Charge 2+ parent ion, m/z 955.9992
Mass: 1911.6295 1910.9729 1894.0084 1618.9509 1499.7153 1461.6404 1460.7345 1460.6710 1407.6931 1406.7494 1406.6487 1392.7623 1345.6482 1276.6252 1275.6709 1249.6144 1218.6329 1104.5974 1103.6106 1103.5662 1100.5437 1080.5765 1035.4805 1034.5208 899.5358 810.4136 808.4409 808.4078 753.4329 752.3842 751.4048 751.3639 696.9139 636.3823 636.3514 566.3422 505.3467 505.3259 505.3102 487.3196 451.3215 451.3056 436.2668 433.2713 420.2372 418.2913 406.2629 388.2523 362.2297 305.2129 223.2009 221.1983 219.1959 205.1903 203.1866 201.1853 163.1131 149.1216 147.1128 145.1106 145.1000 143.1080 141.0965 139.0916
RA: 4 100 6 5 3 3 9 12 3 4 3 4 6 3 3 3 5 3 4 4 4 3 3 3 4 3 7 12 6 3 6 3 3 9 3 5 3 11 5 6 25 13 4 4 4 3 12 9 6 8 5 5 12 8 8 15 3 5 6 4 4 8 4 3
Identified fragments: y1 +K(+304.21) (451.3215); y2 +D (566.3422); y7 (1103.6106); y8 +D (1218.6329); y9 +G (1275.6709); b1 +(+304.21)-T (406.2629); b2 +V (505.3259); b5 +MGD (808.4078); b2-H2O (487.3196); cleaved tag (305.2129)
Proposed peptides:
#1 (+304.21)-TVMGDFGSFVDK(+304.21)	99%
Elemental formula: C72[13C]14H135N19[15N]2O25S
Monoisotopic mass: 1910.0069 Da
Explained intensity: 20%
Cleavages seen: 7 of 11
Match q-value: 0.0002
Protein match: Albumin (ALB, P49064)
Protein positions: 570-581

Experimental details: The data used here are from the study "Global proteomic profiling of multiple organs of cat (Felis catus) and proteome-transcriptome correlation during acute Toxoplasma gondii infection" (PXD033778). Taxon: Felis catus. The sample: time: 7 days post-infection. Cleavage enzyme: trypsin. The experiment used TripleTOF 5600 as its mass spectrometer.